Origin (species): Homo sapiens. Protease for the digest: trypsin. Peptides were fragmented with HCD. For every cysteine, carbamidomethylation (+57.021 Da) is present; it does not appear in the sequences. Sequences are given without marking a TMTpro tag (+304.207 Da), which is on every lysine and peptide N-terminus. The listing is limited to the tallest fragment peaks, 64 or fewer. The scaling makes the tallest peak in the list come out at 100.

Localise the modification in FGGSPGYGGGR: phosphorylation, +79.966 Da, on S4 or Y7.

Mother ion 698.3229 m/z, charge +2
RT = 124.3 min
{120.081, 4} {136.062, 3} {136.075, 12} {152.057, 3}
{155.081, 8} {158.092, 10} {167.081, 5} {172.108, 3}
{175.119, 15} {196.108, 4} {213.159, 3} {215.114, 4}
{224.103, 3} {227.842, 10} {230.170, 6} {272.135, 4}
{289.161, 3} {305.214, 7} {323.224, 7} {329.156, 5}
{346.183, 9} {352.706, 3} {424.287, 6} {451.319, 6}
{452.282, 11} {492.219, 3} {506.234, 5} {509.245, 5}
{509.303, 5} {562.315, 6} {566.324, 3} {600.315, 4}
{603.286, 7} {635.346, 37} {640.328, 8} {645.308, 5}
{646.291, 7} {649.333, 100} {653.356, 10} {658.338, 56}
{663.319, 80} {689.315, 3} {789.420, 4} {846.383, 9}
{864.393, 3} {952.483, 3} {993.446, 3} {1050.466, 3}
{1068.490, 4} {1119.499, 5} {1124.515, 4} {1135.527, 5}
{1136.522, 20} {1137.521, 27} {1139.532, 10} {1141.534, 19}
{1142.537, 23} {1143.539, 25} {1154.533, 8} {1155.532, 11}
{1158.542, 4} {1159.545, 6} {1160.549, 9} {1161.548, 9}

S4 is the modified position, so the peptide reads FGGS(ph)PGYGGGR. The ion evidence from y5 at 509.245 and y7 at 663.319 matches a modified S4 and not a modification on Y7.

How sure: 99%
Ions assigned:
175.12  y1
289.16  y3
346.18  y4
509.25  y5
663.32  y7
452.28  b1
509.30  b2
566.32  b3
1050.47  b7
158.09  y1-NH3
215.11  y2-NH3
272.14  y3-NH3
329.16  y4-NH3
492.22  y5-NH3
646.29  y7-NH3
846.38  y10-H3PO4
635.35  b4-H3PO4
789.42  b6-H3PO4
952.48  b7-H3PO4
424.29  a1
649.33  parent-H3PO4++
689.32  parent-H2O++
155.08  internal-PG
120.08  imm. F
136.08  imm. Y
305.21  tag ion